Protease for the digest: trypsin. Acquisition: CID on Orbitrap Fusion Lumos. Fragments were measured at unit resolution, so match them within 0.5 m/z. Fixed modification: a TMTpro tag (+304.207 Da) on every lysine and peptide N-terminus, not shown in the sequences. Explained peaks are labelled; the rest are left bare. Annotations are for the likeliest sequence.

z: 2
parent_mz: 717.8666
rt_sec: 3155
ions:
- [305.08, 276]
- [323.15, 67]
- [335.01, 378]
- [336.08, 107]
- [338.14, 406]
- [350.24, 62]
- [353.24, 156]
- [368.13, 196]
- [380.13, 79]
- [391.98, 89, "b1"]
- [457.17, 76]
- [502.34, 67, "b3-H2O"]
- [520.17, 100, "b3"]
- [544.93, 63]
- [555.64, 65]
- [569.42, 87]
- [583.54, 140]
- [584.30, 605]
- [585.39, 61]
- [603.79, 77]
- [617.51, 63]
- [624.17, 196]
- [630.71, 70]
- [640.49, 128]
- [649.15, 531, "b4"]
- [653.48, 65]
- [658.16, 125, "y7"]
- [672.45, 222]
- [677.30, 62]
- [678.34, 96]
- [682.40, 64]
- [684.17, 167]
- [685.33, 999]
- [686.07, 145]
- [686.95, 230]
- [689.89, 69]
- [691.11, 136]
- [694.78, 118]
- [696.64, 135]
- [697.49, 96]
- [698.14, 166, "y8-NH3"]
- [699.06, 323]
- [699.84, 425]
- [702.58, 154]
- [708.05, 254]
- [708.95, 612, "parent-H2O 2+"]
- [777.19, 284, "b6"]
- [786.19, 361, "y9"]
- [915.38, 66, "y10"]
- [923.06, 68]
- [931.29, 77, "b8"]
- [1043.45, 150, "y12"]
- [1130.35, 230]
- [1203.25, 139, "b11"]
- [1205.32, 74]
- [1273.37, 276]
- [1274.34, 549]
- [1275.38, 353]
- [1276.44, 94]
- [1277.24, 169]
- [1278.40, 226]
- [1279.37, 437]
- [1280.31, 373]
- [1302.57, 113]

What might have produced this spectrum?
SAGEAGPGGSQGR
Confidence in the match: 99%

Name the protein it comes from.
Nucleolar MIF4G domain-containing protein 1 (NOM1, Q5C9Z4), residues 6 to 18.

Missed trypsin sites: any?
The peptide contains none.